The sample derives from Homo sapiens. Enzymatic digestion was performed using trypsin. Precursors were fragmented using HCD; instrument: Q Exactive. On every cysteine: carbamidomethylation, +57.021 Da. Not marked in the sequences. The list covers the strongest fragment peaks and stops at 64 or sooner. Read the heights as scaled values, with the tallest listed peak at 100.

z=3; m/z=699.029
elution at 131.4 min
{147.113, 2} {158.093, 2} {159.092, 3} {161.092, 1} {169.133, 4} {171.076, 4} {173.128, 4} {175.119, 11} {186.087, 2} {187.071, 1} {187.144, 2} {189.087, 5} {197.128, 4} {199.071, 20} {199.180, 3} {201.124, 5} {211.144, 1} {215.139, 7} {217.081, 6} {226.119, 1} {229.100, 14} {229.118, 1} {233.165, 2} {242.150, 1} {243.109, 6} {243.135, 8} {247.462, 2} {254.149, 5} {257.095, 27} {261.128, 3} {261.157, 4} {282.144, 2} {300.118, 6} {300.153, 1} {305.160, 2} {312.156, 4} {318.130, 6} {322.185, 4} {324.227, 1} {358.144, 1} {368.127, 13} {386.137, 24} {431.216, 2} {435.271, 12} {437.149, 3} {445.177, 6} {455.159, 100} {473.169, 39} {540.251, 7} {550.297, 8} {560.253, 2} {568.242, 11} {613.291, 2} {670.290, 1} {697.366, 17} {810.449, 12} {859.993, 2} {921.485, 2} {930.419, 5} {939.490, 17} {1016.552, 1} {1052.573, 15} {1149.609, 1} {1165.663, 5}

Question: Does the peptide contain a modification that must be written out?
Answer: No, there is none to report.

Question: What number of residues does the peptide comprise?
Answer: It has 18 residues.

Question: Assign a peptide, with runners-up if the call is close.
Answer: TSEIEGANQLLELFDLFR
Estimated confidence: confident

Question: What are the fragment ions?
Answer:
158.093: y1-NH3
161.092: a2
171.076: b2-H2O
175.119: y1
189.087: b2
243.109: internal-GAN
282.144: internal-IEG-H2O
300.118: b3-H2O
300.153: internal-IEG
305.160: y2-NH3
318.130: b3
322.185: y2
431.216: b4
435.271: y3
550.297: y4
560.253: b5
697.366: y5
810.449: y6
921.485: y7-H2O
930.419: b9
939.490: y7
1052.573: y8
1165.663: y9

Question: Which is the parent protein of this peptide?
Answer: Magnesium-dependent phosphatase 1 (MDP1, Q86V88), residues 71 to 88.

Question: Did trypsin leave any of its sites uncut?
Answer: It has none.